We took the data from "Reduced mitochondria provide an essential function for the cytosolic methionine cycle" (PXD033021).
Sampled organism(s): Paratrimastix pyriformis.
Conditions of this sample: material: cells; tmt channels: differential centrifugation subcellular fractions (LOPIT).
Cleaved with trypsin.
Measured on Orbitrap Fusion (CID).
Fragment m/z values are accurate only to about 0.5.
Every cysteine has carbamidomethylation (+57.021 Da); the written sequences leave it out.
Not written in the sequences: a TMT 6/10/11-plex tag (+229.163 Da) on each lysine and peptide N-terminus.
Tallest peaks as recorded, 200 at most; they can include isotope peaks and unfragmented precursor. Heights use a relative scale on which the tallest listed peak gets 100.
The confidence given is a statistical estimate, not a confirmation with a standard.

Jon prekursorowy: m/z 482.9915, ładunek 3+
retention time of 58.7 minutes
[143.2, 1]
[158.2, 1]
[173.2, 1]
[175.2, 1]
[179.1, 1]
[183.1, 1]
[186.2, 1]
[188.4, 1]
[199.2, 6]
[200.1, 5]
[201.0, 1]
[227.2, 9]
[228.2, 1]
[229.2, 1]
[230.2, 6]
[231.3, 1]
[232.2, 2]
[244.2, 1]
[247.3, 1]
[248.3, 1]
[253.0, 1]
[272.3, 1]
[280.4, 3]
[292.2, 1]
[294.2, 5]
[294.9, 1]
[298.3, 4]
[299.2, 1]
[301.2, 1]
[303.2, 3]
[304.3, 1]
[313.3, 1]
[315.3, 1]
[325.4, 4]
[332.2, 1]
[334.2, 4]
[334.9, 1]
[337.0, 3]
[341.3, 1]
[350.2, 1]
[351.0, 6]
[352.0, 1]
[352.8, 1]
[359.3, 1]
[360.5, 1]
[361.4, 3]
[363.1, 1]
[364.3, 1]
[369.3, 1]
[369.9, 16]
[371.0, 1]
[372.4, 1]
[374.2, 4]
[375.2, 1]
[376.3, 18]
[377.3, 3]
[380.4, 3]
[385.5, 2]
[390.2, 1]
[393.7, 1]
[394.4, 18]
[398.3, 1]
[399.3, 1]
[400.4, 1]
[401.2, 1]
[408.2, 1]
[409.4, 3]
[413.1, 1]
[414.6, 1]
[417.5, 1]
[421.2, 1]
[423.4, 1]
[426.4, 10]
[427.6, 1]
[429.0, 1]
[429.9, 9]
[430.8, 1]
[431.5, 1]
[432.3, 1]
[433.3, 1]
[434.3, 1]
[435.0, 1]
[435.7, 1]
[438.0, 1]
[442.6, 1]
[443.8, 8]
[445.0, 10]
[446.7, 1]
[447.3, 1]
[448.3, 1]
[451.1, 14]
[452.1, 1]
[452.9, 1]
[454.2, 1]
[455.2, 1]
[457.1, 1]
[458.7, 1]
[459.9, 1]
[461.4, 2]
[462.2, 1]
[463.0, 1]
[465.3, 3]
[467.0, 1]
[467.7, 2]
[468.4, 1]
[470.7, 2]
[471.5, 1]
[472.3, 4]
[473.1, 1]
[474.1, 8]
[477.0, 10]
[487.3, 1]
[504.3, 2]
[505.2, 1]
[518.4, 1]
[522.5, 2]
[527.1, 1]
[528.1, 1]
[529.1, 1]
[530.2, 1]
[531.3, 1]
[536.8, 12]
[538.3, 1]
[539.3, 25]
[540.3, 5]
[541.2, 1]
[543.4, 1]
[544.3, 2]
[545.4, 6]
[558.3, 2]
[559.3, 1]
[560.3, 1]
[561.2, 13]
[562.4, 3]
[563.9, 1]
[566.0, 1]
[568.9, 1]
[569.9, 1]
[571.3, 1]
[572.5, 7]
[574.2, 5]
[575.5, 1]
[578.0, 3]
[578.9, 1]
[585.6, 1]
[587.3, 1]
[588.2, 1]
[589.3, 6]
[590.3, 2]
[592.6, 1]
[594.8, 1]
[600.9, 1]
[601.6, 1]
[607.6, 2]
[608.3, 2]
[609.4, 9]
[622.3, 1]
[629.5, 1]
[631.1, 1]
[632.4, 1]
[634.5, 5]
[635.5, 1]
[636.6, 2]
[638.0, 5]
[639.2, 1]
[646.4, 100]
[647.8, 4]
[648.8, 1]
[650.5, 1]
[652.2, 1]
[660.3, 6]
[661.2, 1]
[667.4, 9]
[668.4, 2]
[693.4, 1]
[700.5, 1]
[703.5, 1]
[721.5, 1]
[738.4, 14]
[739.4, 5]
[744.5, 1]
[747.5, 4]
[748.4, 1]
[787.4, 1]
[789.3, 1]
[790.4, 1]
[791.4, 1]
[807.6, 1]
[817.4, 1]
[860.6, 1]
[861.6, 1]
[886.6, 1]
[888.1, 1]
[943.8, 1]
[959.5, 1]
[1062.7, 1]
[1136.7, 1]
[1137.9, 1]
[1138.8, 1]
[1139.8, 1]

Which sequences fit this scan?
KLSVGQK (prob. 0.99)

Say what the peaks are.
376.3 = y1, 394.4 = b3(2+), 561.2 = y3, 536.8 = b6(2+), 477.0 = precursor-18(3+), 443.8 = b4(2+), 660.3 = y4, 294.2 = b1(2+), 472.3 = b5(2+), 374.2 = y5(2+), 747.5 = y5, 377.3 = y1 13C, 562.4 = y3 13C, 504.3 = y2, 661.2 = y4 13C, 748.4 = y5 13C, 505.2 = y2 13C